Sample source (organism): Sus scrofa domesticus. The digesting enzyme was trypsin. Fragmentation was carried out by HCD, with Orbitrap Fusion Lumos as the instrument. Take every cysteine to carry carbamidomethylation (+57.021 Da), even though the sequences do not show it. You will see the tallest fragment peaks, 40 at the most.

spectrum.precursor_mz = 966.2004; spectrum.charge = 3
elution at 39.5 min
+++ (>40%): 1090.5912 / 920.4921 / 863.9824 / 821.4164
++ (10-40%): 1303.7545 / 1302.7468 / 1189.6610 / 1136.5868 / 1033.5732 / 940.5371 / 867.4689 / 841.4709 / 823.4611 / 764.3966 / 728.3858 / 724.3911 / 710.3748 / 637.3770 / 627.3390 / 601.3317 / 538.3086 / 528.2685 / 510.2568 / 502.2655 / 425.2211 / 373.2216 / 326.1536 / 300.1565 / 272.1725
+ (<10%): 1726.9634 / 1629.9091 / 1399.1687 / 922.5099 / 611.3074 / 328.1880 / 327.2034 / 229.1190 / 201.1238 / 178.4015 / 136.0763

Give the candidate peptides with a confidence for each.
EVVEAVTIVETPPMVIVGIVGYVETPR (high, 99%)

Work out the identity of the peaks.
136.0763 imm(Y) | 201.1238 a2 | 229.1190 b2 | 272.1725 y2 | 300.1565 int VEA | 326.1536 int PPM | 327.2034 int GIVG | 328.1880 b3 | 373.2216 y3 | 425.2211 int PPMV | 502.2655 y4 | 510.2568 b5-H2O | 528.2685 b5 | 538.3086 int PPMVI | 601.3317 y5 | 627.3390 b6 | 637.3770 int PPMVIV | 710.3748 b7-H2O | 728.3858 b7 | 764.3966 y6 | 821.4164 y7 | 823.4611 b8-H2O | 841.4709 b8 | 863.9824 y16²⁺ | 920.4921 y8 | 940.5371 b9 | 1033.5732 y9 | 1090.5912 y10 | 1189.6610 y11 | 1302.7468 y12 | 1303.7545 y12 iso1 | 1629.9091 y15 | 1726.9634 y16

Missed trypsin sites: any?
Count: 0.

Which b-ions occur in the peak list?
b2, b3, b5, b6, b7, b8 and b9.

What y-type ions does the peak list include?
y2, y3, y4, y5, y6, y7, y8, y9, y10, y11, y12, y15 and y16.